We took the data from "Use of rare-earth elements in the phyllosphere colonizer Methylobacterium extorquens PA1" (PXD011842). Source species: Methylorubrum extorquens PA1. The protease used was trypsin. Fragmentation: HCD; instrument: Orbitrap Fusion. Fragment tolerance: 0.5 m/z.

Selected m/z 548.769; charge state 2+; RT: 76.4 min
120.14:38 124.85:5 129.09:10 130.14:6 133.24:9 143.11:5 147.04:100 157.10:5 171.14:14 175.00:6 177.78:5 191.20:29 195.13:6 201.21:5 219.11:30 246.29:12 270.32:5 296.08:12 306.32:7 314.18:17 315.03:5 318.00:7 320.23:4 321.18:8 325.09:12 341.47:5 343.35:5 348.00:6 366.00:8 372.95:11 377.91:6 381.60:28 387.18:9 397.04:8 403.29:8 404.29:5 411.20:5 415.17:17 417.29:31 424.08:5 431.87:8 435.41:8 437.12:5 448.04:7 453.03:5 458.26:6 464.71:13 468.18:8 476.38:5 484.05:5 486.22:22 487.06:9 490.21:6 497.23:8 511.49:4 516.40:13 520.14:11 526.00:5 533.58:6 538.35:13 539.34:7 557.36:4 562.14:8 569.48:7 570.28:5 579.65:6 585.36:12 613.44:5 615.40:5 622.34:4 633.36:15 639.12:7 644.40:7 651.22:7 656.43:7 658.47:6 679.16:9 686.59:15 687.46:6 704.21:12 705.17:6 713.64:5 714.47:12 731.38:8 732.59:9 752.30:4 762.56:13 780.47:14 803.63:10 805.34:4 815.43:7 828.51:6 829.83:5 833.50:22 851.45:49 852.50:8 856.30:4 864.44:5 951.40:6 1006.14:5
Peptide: FAFPTDTAVAG [0.99]
Modifications: none; Molecular formula: C51H73N11O16; Intensity explained: 29%; Cleavages seen: 6 of 10; Observed mass: 1095.523 Da; Stretches of unproven order: F1-A2, P4-D6, A10-G11
Fragment matches: y2-H2O at 129.09, y2 at 147.04, a2 at 191.20, b2-H2O at 201.21, b2 at 219.11, y3 at 246.29, b3 at 366.00, b6 at 679.16, y8 at 731.38, b7 at 780.47, b8-H2O at 833.50, b8 at 851.45, b8 M+1 at 852.50